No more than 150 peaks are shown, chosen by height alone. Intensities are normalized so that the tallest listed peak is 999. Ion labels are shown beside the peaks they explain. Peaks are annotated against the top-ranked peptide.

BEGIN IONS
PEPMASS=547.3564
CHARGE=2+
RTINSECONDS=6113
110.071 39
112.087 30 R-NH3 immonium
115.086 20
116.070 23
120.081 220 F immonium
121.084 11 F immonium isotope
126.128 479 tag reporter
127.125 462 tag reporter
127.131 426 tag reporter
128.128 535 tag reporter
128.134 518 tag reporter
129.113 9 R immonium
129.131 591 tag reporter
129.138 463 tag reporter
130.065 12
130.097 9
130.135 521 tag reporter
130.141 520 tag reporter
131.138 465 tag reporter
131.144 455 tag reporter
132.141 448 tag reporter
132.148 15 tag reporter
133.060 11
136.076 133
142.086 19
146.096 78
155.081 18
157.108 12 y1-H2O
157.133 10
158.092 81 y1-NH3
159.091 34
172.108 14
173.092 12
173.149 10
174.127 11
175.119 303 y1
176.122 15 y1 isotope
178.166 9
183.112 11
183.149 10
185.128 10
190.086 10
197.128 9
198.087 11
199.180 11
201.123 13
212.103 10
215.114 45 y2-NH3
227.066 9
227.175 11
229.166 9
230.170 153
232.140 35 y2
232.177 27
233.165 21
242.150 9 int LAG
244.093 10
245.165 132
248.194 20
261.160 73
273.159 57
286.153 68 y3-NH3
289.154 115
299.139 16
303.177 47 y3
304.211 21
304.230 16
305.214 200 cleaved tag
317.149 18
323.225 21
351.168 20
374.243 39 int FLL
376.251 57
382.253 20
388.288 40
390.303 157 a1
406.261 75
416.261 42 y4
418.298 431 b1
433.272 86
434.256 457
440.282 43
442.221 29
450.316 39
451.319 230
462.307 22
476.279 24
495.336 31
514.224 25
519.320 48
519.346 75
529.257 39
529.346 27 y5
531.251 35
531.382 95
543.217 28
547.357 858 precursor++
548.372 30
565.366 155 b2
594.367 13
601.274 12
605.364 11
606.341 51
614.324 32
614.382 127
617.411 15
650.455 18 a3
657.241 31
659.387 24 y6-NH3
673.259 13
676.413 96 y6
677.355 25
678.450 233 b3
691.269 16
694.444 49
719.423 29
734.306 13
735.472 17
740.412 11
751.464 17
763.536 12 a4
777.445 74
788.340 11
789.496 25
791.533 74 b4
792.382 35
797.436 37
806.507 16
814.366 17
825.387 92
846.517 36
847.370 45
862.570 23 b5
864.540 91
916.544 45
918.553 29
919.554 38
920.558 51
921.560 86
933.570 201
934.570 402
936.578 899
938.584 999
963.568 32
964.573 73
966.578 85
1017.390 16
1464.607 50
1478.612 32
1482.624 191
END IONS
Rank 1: [+304.2071]-IFLLAGR
P(correct): 0.75
Alternative assignments: [+304.2071]-LFILAGR (0.10); [+304.2071]-LFLIAGR (0.10)

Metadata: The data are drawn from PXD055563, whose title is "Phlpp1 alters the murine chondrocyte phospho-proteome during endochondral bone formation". The sample was taken from Mus musculus. Experimental condition: material: chondrocytes; extract: total protein (unenriched); fraction: 04. enzyme=trypsin. The experiment used Orbitrap Fusion Lumos as its mass spectrometer.